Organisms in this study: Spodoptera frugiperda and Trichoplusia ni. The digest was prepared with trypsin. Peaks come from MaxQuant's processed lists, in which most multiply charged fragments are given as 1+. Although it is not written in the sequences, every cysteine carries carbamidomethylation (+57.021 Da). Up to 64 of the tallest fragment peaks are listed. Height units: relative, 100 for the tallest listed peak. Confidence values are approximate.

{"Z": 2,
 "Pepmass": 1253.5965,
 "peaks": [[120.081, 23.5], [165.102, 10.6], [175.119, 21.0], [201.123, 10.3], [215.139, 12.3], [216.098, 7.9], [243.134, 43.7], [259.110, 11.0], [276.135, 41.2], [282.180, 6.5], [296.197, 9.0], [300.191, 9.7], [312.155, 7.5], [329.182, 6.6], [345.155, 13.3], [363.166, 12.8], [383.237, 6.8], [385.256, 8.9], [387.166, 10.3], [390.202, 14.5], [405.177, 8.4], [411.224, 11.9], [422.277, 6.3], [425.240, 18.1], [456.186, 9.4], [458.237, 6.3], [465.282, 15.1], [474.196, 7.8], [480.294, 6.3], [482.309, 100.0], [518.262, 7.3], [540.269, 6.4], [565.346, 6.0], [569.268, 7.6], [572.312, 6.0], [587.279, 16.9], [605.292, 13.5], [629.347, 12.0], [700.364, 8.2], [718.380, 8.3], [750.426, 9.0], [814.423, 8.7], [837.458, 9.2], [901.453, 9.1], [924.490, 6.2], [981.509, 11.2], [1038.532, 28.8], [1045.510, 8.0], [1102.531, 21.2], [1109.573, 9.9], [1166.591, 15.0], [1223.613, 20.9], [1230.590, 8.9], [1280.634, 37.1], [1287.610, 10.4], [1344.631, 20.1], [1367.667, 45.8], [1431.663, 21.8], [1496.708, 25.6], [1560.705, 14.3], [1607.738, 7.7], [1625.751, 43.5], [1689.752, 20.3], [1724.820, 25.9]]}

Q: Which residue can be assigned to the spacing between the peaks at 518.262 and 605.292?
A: The interval measures 87.030 and matches serine (S), residue mass 87.032.

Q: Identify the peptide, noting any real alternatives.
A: LEFQSLVEESGGGAGGSSGQM(+15.99)PPLR (confident)

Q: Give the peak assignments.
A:
* 120.081 = imm F
* 175.119 = y1
* 201.123 = internal SL
* 215.139 = a2
* 216.098 = internal QS
* 243.134 = b2
* 276.135 = internal FQ
* 282.180 = internal SLV-H2O
* 300.191 = internal SLV
* 329.182 = internal QSL
* 345.155 = internal FQS-H2O
* 363.166 = internal FQS
* 385.256 = y3
* 387.166 = internal EFQ-H2O
* 390.202 = b3
* 405.177 = internal EFQ
* 465.282 = y4-NH3
* 482.309 = y4
* 518.262 = b4
* 565.346 = y5-CH4SO
* 605.292 = b5
* 629.347 = y5
* 700.364 = b6-H2O
* 718.380 = b6
* 750.426 = y7-CH4SO
* 814.423 = y7
* 837.458 = y8-CH4SO
* 901.453 = y8
* 924.490 = y9-CH4SO
* 981.509 = y10-CH4SO
* 1038.532 = y11-CH4SO
* 1045.510 = y10
* 1102.531 = y11
* 1109.573 = y12-CH4SO
* 1166.591 = y13-CH4SO
* 1223.613 = y14-CH4SO
* 1230.590 = y13
* 1280.634 = y15-CH4SO
* 1287.610 = y14
* 1344.631 = y15
* 1367.667 = y16-CH4SO
* 1431.663 = y16
* 1496.708 = y17-CH4SO
* 1560.705 = y17
* 1625.751 = y18-CH4SO
* 1689.752 = y18
* 1724.820 = y19-CH4SO

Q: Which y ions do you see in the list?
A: y1, y3, y4, y5, y7, y8, y10, y11, y13, y14, y15, y16, y17 and y18.

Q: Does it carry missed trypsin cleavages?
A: No, none.